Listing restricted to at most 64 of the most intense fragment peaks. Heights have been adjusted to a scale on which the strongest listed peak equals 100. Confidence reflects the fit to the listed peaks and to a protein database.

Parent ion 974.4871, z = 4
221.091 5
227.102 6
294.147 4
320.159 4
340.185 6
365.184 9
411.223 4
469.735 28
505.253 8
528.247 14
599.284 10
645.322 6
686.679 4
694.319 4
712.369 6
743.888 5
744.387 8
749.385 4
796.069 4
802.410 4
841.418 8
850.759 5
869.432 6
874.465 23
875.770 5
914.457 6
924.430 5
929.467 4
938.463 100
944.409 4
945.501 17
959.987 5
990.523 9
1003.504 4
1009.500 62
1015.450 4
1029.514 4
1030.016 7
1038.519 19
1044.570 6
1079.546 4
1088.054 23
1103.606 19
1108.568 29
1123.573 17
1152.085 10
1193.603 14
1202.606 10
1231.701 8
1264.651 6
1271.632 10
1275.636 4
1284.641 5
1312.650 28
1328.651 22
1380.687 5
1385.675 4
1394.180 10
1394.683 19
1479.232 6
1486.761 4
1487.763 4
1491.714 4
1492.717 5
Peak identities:
y8: 938.463
y9: 1009.500
y10: 1108.568
y8^2: 469.735
b25^2: 1312.650
y8-CH4SO: 874.465
b20^2: 1088.054
y12: 1328.651
b26^2 M+1: 1394.683
b10: 1103.606
b19^2: 1038.519
b21^2: 1123.573
y9-CH4SO: 945.501
y4: 528.247
b23-H2O^2: 1193.603
b26^2: 1394.180
b23^2: 1202.606
y11: 1271.632
y5: 599.284
b22^2: 1152.085
b9: 990.523
y3: 365.184
y7: 841.418
b11: 1231.701
y9^2: 505.253
b19-NH3^2: 1030.016
internal PELAYA: 645.322
y10-CH4SO: 1044.570
y12-CH4SO: 1264.651
internal PEL: 340.185
b28^2: 1479.232
internal PE: 227.102
y6: 712.369
internal YG: 221.091
y13 M+1: 1492.717
b19-H2O^2: 1029.514
b21^3: 749.385
internal GYV: 320.159
y13: 1491.714
internal APEL: 411.223
b24-NH3^2: 1275.636
b26-NH3^2: 1385.675
y2: 294.147
b20-NH3^2: 1079.546
Possible identities:
- ISDFGTAK[+57.0215]LLKPDSSNWSAVAGTYGYVAPELAYAM[+15.9949]K (prob. 0.40)
- ISD[+57.0215]FGTAKLLKPDSSNWSAVAGTYGYVAPELAYAM[+15.9949]K (prob. 0.25)
Same sequence; the site is what is uncertain.

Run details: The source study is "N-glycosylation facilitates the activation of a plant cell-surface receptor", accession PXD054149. Organism of origin: Arabidopsis thaliana. The digesting enzyme was trypsin. Instrument and fragmentation method: Orbitrap Fusion Lumos, HCD.